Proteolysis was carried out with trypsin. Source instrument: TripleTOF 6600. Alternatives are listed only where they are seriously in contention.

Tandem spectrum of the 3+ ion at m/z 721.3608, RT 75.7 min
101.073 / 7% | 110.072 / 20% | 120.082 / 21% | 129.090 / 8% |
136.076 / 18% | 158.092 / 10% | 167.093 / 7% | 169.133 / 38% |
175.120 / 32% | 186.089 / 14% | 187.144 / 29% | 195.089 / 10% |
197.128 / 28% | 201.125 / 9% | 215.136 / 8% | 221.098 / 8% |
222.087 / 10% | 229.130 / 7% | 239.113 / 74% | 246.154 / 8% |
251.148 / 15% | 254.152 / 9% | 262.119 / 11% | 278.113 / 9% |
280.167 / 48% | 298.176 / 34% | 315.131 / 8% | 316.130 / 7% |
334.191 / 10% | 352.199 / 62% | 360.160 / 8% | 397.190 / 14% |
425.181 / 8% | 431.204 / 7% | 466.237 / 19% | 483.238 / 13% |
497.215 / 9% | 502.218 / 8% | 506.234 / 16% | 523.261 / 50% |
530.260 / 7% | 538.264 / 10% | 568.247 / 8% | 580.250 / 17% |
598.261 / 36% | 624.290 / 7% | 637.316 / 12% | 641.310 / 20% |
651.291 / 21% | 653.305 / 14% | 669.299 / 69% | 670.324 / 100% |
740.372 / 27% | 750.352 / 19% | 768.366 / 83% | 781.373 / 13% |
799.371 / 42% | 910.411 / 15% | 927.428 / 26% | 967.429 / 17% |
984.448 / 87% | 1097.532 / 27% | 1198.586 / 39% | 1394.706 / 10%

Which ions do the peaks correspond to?
y1 (175.120) | y2 (246.154) | y4 (466.237) | y5 (523.261) | y6 (670.324) | y7 (799.371) | y8 (927.428) | y9 (984.448) | y10 (1097.532) | y11 (1198.586) | y13 (1394.706) | b2 (239.113) | b3 (352.199) | b4 (483.238) | b5 (598.261) | b6 (669.299) | b7 (768.366) | y1-NH3 (158.092) | y2-NH3 (229.130) | y5-NH3 (506.234) | y6-NH3 (653.305) | y8-NH3 (910.411) | y9-NH3 (967.429) | b3-H2O (334.191) | b5-H2O (580.250) | b6-H2O (651.291) | b7-H2O (750.352) | a7 (740.372) | internal VP-CO (169.133) | internal GQ (186.089) | internal TL-CO (187.144) | internal VP (197.128) | internal TL (215.136) | internal HL (251.148) | internal FGG (262.119) | internal GGY (278.113) | internal PVT-H2O (280.167) | internal PVT (298.176) | internal GQE (315.131) | internal LMD (360.160) | internal FGGY (425.181) | internal HLMD (497.215) | Imm-H (110.072) | Imm-F (120.082) | Imm-Y (136.076)

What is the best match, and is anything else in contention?
- THLMDAVPVTLGQEFGGYAR (confident, 99%)

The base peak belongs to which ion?
The peak at m/z 670.324 belongs to y6, i.e. the last 6 residues (FGGYAR), charge 1+.

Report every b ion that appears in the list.
b2, b3, b4, b5, b6 and b7.